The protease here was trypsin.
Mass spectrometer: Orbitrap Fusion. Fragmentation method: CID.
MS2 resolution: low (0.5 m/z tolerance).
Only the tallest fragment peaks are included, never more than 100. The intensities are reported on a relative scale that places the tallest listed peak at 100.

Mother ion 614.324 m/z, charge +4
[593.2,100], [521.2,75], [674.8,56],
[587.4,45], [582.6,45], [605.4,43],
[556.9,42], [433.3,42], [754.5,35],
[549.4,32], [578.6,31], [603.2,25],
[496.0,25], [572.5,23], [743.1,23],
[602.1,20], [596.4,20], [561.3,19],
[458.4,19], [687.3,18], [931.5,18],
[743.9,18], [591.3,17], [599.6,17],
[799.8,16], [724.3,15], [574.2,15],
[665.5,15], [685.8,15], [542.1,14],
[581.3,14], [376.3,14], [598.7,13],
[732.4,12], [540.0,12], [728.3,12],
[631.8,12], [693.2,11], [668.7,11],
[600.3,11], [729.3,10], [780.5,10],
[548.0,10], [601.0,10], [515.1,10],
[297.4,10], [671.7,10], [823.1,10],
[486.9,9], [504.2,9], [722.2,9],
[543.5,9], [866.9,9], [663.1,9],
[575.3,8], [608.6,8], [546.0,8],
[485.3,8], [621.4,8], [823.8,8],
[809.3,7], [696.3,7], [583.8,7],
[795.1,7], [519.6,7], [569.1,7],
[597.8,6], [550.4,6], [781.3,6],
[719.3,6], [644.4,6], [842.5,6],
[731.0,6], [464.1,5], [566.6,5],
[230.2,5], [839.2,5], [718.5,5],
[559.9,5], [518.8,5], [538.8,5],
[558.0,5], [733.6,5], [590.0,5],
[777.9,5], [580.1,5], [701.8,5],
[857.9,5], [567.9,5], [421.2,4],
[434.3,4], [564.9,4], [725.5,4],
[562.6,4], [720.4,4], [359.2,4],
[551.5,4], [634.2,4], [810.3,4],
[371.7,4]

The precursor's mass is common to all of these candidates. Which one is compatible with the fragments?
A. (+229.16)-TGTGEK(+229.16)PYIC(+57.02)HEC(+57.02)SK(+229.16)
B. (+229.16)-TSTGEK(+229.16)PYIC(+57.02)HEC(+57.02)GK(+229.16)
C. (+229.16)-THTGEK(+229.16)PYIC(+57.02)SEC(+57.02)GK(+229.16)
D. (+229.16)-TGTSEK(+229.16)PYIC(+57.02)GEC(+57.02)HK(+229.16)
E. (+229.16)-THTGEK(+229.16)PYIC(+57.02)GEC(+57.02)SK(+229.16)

C ((+229.16)-THTGEK(+229.16)PYIC(+57.02)SEC(+57.02)GK(+229.16)). b and y ions matched in the spectrum: 8 for A, 16 for B, 26 for C, 6 for D and 18 for E.

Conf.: 0.95
Peaks accounted for:
ion	m/z
y3^2+	297.4
y1	376.3
y2	433.3
y2 13C	434.3
y7^2+	542.1
b10^3+	549.4
b6^2+	556.9
b11^3+	578.6
y3	593.2
b7^2+	605.4
b13^3+	674.8
y4	722.2
y5	809.3
y5 13C	810.3
b11^2+	866.9
b12^2+	931.5